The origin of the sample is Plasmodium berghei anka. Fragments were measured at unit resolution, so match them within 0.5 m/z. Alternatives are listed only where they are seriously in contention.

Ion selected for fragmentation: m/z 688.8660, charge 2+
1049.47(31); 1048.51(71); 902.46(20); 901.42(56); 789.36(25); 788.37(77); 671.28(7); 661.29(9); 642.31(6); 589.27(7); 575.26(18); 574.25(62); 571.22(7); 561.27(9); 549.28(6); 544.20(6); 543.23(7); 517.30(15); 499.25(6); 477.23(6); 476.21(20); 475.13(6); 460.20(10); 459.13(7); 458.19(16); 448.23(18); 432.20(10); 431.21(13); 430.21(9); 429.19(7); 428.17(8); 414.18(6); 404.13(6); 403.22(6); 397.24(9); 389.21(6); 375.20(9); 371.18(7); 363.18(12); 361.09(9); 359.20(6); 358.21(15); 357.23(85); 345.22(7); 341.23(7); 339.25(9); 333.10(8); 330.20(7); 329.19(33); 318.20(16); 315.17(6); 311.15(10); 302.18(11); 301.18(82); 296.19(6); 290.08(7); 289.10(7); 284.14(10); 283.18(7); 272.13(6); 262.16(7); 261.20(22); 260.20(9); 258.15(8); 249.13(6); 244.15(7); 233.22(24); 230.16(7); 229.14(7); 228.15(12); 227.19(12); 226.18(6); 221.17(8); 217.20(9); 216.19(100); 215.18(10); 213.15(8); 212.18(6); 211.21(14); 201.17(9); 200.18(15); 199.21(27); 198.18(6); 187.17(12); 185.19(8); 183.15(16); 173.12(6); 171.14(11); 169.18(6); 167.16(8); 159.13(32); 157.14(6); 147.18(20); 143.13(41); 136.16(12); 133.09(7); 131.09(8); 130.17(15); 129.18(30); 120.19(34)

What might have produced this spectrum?
TGGIFIVDGC[+57.0215]PLK
Confidence: 0.99
Alternatives: none

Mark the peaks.
- y1, 147.18
- y2, 260.20
- y3, 357.23
- y4, 517.30
- y5, 574.25
- y6²⁺, 345.22
- y7, 788.37
- y8, 901.42
- y9, 1048.51
- b2, 159.13
- b3, 216.19
- b4, 329.19
- b5, 476.21
- b6, 589.27
- y1-H2O, 129.18
- y3-H2O, 339.25
- y4-H2O, 499.25
- y6-H2O, 671.28
- b3-H2O, 198.18
- b4-H2O, 311.15
- b5-H2O, 458.19
- b6-H2O, 571.22
- a4, 301.18
- a5, 448.23
- F immonium, 120.19
- y3 iso1, 358.21
- b5 iso1, 477.23
- y5 iso1, 575.26
- y7 iso1, 789.36
- y8 iso1, 902.46
- y9 iso1, 1049.47

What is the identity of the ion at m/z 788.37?
m/z 788.37 is labelled y7, which refers to the last 7 residues (VDGCPLK), charge 1+.

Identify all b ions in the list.
b2, b3, b4, b5 and b6.

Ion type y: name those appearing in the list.
y1, y2, y3, y4, y5, y6, y7, y8 and y9.